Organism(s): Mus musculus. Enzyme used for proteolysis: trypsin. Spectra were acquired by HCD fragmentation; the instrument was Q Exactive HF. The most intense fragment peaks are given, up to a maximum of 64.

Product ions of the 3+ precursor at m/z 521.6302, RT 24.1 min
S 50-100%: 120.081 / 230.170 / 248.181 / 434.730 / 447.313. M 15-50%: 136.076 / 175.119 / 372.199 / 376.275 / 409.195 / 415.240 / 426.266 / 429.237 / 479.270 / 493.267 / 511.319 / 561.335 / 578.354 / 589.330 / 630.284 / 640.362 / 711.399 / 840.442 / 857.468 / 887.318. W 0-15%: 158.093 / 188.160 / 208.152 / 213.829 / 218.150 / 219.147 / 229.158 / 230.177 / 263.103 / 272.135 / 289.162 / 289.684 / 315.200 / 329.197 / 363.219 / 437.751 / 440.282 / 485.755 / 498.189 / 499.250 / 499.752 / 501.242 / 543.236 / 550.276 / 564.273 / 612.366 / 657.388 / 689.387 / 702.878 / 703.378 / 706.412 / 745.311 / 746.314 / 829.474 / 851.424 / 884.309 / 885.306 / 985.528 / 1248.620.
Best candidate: [TMT6plex]-ARAEAEQMAK[TMT6plex] - near certain
PTMs: a TMT 6/10/11-plex tag on the N-terminus and a TMT 6/10/11-plex tag on K10
Calculated monoisotopic mass: 1561.8652 Da
Precursor mass error: +2.3 ppm
Bond coverage: 6 of 9
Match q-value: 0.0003
Protein match: Flotillin-1 (Flot1, O08917)
Taxon: Mus musculus
Matched peaks:
- 230.17: tag ion
- 447.31: y2
- 376.28: y1
- 640.36: b4-NH3
- 578.35: y3
- 493.27: b7^2
- 711.40: b5-NH3
- 429.24: b6^2
- 857.47: b6
- 511.32: b3-NH3
- 840.44: b6-NH3
- 329.20: b4^2
- 689.39: y4-NH3
- 706.41: y4
- 440.28: b2-NH3
- 829.47: a6
- 985.53: b7
- 657.39: b4
- 550.28: b8-NH3^2
- 229.16: b2^2